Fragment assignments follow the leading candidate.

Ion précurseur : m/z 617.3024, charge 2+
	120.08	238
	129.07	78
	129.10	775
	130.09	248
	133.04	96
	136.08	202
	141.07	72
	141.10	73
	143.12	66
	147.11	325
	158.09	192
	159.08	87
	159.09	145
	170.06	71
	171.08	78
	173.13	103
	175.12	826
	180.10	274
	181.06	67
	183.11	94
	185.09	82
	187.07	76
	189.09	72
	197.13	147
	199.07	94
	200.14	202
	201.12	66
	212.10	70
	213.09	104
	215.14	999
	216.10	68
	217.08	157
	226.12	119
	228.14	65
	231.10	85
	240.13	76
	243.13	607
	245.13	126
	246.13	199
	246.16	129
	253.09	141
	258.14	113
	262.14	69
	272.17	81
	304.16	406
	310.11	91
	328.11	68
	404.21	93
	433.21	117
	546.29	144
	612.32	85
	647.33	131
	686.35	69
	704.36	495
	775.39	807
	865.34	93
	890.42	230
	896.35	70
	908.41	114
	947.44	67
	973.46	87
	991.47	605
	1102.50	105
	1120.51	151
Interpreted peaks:
175.12,y1 +R
304.16,y2 +E
433.21,y3 +E
546.29,y4 +I
647.33,y5 +T
704.36,y6 +G
775.39,y7 +A
890.42,y8 +D
991.47,y9 +T
1120.51,y10 +E
243.13,b2 +IE
158.09,y1-NH3
686.35,y6-H2O
973.46,y9-H2O
1102.50,y10-H2O
215.14,a2
129.07,internal AG
141.07,internal GT-H2O
159.08,internal GT
187.07,internal DA
189.09,internal TD-CO
199.07,internal TD-H2O
213.09,internal ET-H2O
217.08,internal TD
231.10,internal ET
Leading candidate: IETDAGTIEER (99%)
Mass error: +1.4 ppm; Intensity explained: 56%; Protein's organism: Treponema denticola; Measured neutral mass: 1232.590 Da

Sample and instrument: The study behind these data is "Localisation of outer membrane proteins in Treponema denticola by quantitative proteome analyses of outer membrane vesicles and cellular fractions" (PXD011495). Derived from Treponema denticola ATCC 35405. The sample: strain: ATCC 35405. Enzymatic digestion was performed using trypsin. The instrument used was Q Exactive.